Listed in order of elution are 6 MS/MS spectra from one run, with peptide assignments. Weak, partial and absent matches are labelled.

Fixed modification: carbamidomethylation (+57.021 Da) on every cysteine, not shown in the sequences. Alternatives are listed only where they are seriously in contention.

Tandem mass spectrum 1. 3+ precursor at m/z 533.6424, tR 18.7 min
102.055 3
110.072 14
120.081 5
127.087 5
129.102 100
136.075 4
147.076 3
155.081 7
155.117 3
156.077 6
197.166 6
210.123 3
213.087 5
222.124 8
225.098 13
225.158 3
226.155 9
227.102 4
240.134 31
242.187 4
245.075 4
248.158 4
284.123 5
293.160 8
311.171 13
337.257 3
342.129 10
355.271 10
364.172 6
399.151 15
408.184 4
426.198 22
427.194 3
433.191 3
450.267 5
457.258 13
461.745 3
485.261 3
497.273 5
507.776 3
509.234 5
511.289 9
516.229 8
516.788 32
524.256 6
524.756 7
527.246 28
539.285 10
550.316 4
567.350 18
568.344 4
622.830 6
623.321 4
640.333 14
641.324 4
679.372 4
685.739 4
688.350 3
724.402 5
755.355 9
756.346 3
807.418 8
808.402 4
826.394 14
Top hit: KLIPDPKSESKQKT
Reliability: highly likely, 90%
Peaks accounted for:
102.055 3 y1-H2O
110.072 14 ?
120.081 5 ?
127.087 5 ?
129.102 100 ?
136.075 4 ?
147.076 3 ?
155.081 7 ?
155.117 3 ?
156.077 6 ?
197.166 6 ?
210.123 3 ?
213.087 5 ?
222.124 8 ?
225.098 13 ?
225.158 3 b2-NH3
226.155 9 ?
227.102 4 ?
240.134 31 ?
242.187 4 b2
245.075 4 ?
248.158 4 y2
284.123 5 ?
293.160 8 ?
311.171 13 ?
337.257 3 b3-H2O
342.129 10 ?
355.271 10 b3
364.172 6 ?
399.151 15 ?
408.184 4 ?
426.198 22 ?
427.194 3 ?
433.191 3 ?
450.267 5 ?
457.258 13 ?
461.745 3 ?
485.261 3 ?
497.273 5 ?
507.776 3 y9-H2O++
509.234 5 ?
511.289 9 ?
516.229 8 ?
516.788 32 y9++
524.256 6 ?
524.756 7 ?
527.246 28 ?
539.285 10 ?
550.316 4 b5-NH3
567.350 18 b5
568.344 4 ?
622.830 6 y11++
623.321 4 ?
640.333 14 ?
641.324 4 ?
679.372 4 y12++
685.739 4 ?
688.350 3 ?
724.402 5 ?
755.355 9 ?
756.346 3 ?
807.418 8 y7
808.402 4 ?
826.394 14 ?

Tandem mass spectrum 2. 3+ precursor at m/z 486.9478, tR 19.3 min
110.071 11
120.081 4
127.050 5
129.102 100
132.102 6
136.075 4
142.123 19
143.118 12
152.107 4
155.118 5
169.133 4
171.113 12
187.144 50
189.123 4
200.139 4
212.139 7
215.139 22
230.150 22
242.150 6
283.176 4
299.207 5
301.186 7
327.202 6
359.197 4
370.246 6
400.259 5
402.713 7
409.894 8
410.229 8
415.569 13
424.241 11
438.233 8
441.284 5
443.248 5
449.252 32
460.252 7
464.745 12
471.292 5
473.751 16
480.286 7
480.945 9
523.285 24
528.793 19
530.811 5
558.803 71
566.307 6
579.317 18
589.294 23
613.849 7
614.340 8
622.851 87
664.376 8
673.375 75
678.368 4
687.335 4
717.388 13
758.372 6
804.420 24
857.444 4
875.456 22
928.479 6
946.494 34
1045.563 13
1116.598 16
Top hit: ITKAVAASKERN(+0.98)GL
Reliability: almost certain, 99%
Peaks accounted for:
110.071 11 ?
120.081 4 ?
127.050 5 ?
129.102 100 ?
132.102 6 y1
136.075 4 ?
142.123 19 ?
143.118 12 ?
152.107 4 ?
155.118 5 ?
169.133 4 ?
171.113 12 y2-H2O
187.144 50 a2
189.123 4 y2
200.139 4 KA internal
212.139 7 TK-H2O internal
215.139 22 b2
230.150 22 TK internal
242.150 6 AVA internal
283.176 4 TKA-H2O internal
299.207 5 KAV internal
301.186 7 TKA internal
327.202 6 ?
359.197 4 y6++
370.246 6 KAVA internal
400.259 5 ?
402.713 7 y7++
409.894 8 ?
410.229 8 ?
415.569 13 y12+++
424.241 11 ?
438.233 8 y8++
441.284 5 ?
443.248 5 ?
449.252 32 y13+++
460.252 7 y4
464.745 12 y9-H2O++
471.292 5 ?
473.751 16 y9++
480.286 7 ?
480.945 9 p-H2O+++
523.285 24 y10++
528.793 19 ?
530.811 5 ?
558.803 71 y11++
566.307 6 ?
579.317 18 ?
589.294 23 y5
613.849 7 y12-H2O++
614.340 8 y12-NH3++
622.851 87 y12++
664.376 8 ?
673.375 75 y13++
678.368 4 ?
687.335 4 ?
717.388 13 y6
758.372 6 ?
804.420 24 y7
857.444 4 y8-H2O
875.456 22 y8
928.479 6 y9-H2O
946.494 34 y9
1045.563 13 y10
1116.598 16 y11

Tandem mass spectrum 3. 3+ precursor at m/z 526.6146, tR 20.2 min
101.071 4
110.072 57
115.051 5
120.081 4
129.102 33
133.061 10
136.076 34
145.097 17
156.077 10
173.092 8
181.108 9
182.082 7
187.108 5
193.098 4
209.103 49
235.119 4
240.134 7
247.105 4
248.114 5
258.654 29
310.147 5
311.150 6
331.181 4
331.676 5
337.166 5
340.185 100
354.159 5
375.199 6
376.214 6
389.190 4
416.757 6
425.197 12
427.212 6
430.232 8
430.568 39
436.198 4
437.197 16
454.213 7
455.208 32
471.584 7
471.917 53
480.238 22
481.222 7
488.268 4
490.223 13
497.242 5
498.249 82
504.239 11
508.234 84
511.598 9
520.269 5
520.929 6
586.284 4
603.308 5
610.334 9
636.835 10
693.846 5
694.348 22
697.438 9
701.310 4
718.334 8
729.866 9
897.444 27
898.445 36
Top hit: KKALAAGGYDVEKNN
Reliability: highly likely, 90%
Peaks accounted for:
101.071 4 ?
110.072 57 ?
115.051 5 y1-H2O
120.081 4 ?
129.102 33 b2++
133.061 10 y1
136.076 34 Y immonium
145.097 17 ?
156.077 10 ?
173.092 8 ?
181.108 9 ?
182.082 7 ?
187.108 5 ?
193.098 4 ?
209.103 49 ?
235.119 4 ?
240.134 7 ?
247.105 4 y2
248.114 5 ?
258.654 29 ?
310.147 5 ?
311.150 6 ?
331.181 4 ?
331.676 5 ?
337.166 5 ?
340.185 100 ?
354.159 5 ?
375.199 6 y3
376.214 6 ?
389.190 4 ?
416.757 6 ?
425.197 12 ?
427.212 6 ?
430.232 8 ?
430.568 39 ?
436.198 4 ?
437.197 16 ?
454.213 7 ?
455.208 32 ?
471.584 7 ?
471.917 53 ?
480.238 22 ?
481.222 7 ?
488.268 4 b10++
490.223 13 ?
497.242 5 ?
498.249 82 ?
504.239 11 y4
508.234 84 ?
511.598 9 ?
520.269 5 ?
520.929 6 ?
586.284 4 y5-NH3
603.308 5 y5
610.334 9 ?
636.835 10 ?
693.846 5 ?
694.348 22 ?
697.438 9 b8
701.310 4 y6-NH3
718.334 8 y6
729.866 9 ?
897.444 27 ?
898.445 36 ?

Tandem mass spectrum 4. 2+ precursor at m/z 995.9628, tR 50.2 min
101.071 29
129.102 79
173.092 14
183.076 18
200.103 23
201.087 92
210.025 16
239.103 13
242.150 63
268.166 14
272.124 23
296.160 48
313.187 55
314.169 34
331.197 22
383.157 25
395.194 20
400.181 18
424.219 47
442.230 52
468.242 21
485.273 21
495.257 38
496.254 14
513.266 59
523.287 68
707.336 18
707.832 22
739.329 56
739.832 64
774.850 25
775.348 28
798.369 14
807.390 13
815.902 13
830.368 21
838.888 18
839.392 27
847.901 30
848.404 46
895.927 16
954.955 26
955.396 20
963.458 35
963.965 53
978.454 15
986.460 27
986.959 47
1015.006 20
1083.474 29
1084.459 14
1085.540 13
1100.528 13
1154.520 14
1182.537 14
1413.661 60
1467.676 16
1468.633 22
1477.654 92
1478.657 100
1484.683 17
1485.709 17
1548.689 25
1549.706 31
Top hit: EALQAPACHENM(+15.99)VKVGGY picked at isotope +1
Reliability: almost certain, 99%
Peaks accounted for:
101.071 29 Q immonium
129.102 79 ?
173.092 14 a2
183.076 18 b2-H2O
200.103 23 QA internal
201.087 92 b2
210.025 16 ?
239.103 13 y2
242.150 63 LQ internal
268.166 14 ?
272.124 23 ?
296.160 48 b3-H2O
313.187 55 ALQ internal
314.169 34 b3
331.197 22 ?
383.157 25 ?
395.194 20 y4
400.181 18 ?
424.219 47 b4-H2O
442.230 52 b4
468.242 21 ?
485.273 21 a5
495.257 38 b5-H2O
496.254 14 ?
513.266 59 b5
523.287 68 y5
707.336 18 y13-CH4SO++
707.832 22 y13-CH4SO++ M+1
739.329 56 y13++
739.832 64 y13++ M+1
774.850 25 y14++
775.348 28 y14++ M+1
798.369 14 b14++
807.390 13 ?
815.902 13 ?
830.368 21 y15-NH3++
838.888 18 y15++
839.392 27 b15-NH3++
847.901 30 b15++
848.404 46 b15++ M+1
895.927 16 b17-H2O++
954.955 26 ?
955.396 20 ?
963.458 35 p-CH4SO++
963.965 53 p-CH4SO++ M+1
978.454 15 b9
986.460 27 p-H2O++
986.959 47 p-NH3++
1015.006 20 ?
1083.474 29 ?
1084.459 14 ?
1085.540 13 y10-CH4SO
1100.528 13 ?
1154.520 14 ?
1182.537 14 ?
1413.661 60 y13-CH4SO
1467.676 16 ?
1468.633 22 ?
1477.654 92 y13
1478.657 100 y13 M+1
1484.683 17 ?
1485.709 17 ?
1548.689 25 y14
1549.706 31 ?

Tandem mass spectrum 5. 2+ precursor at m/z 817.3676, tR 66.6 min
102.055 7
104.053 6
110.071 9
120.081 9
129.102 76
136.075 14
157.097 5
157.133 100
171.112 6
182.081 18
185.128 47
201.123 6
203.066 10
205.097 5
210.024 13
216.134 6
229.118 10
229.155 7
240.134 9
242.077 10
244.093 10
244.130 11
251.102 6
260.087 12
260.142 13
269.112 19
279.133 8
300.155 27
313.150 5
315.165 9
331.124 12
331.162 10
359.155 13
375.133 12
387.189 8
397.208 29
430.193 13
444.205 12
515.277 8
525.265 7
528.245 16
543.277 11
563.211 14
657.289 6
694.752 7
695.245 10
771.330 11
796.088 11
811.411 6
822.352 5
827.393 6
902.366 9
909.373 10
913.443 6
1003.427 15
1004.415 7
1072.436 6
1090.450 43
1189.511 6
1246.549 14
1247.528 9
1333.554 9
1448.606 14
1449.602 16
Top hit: ALDSGVSTMNEMKSY picked at isotope +1
Reliability: almost certain, 99%
Peaks accounted for:
102.055 7 E immonium
104.053 6 M immonium
110.071 9 ?
120.081 9 ?
129.102 76 GV-CO internal
136.075 14 Y immonium
157.097 5 GV internal
157.133 100 a2
171.112 6 ?
182.081 18 y1
185.128 47 b2
201.123 6 LD-CO internal
203.066 10 DS internal
205.097 5 ?
210.024 13 ?
216.134 6 KS internal
229.118 10 LD internal
229.155 7 ?
240.134 9 ?
242.077 10 DSG-H2O internal
244.093 10 NE internal
244.130 11 SGV internal
251.102 6 y2-H2O
260.087 12 DSG internal
260.142 13 MK internal
269.112 19 y2
279.133 8 ?
300.155 27 b3
313.150 5 ?
315.165 9 ?
331.124 12 ?
331.162 10 SGVS internal
359.155 13 DSGV internal
375.133 12 MNE internal
387.189 8 b4
397.208 29 y3
430.193 13 ?
444.205 12 b5
515.277 8 ?
525.265 7 b6-H2O
528.245 16 y4
543.277 11 b6
563.211 14 ?
657.289 6 y5
694.752 7 ?
695.245 10 ?
771.330 11 y6
796.088 11 ?
811.411 6 ?
822.352 5 ?
827.393 6 ?
902.366 9 y7
909.373 10 ?
913.443 6 ?
1003.427 15 y8
1004.415 7 ?
1072.436 6 y9-H2O
1090.450 43 y9
1189.511 6 y10
1246.549 14 y11
1247.528 9 ?
1333.554 9 y12
1448.606 14 y13
1449.602 16 y13 M+1

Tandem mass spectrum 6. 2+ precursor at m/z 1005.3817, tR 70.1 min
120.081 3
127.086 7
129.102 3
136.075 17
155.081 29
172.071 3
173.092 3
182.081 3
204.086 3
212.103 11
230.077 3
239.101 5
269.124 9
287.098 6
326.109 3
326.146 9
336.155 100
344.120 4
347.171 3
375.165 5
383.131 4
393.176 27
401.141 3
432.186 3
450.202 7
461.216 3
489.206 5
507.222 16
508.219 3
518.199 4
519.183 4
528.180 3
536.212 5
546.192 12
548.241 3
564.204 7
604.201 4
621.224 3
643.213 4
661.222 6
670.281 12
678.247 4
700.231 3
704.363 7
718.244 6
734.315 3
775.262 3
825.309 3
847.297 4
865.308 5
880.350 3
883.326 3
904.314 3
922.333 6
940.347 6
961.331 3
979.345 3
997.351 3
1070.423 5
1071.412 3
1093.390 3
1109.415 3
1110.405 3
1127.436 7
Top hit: GGGDGGYN(+0.98)GFGGDGGNYGGGPGY
Reliability: more likely than not, 65%
Peaks accounted for:
120.081 3 F immonium
127.086 7 GP-CO internal
129.102 3 ?
136.075 17 Y immonium
155.081 29 GP internal
172.071 3 b3
173.092 3 ?
182.081 3 y1
204.086 3 ?
212.103 11 GGP internal
230.077 3 GGD internal
239.101 5 y2
269.124 9 GGGP internal
287.098 6 b4
326.109 3 b5-H2O
326.146 9 ?
336.155 100 y3
344.120 4 b5
347.171 3 ?
375.165 5 y4-H2O
383.131 4 b6-H2O
393.176 27 y4
401.141 3 b6
432.186 3 ?
450.202 7 y5
461.216 3 ?
489.206 5 ?
507.222 16 y6
508.219 3 ?
518.199 4 ?
519.183 4 ?
528.180 3 ?
536.212 5 a7
546.192 12 b7-H2O
548.241 3 ?
564.204 7 b7
604.201 4 ?
621.224 3 ?
643.213 4 ?
661.222 6 b8-H2O
670.281 12 y7
678.247 4 ?
700.231 3 ?
704.363 7 ?
718.244 6 b9-H2O
734.315 3 ?
775.262 3 ?
825.309 3 ?
847.297 4 ?
865.308 5 b10-H2O
880.350 3 ?
883.326 3 b10
904.314 3 ?
922.333 6 b11-H2O
940.347 6 b11
961.331 3 ?
979.345 3 b12-H2O
997.351 3 ?
1070.423 5 y12
1071.412 3 ?
1093.390 3 ?
1109.415 3 ?
1110.405 3 y13-NH3
1127.436 7 y13

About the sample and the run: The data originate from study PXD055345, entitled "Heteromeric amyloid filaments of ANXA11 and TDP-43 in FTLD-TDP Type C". The sample was obtained from Homo sapiens. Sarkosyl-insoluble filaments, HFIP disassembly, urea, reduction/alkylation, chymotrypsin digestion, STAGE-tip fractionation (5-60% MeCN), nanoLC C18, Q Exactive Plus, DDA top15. Sample details: material: prefrontal cortex, sarkosyl-insoluble filament extract; clinical group: FTLD-TDP type C; extract: sarkosyl-insoluble, chymotrypsin digest; fraction: 2. Proteins were subjected to digestion with chymotrypsin. Instrument and fragmentation method: Q Exactive Plus, HCD.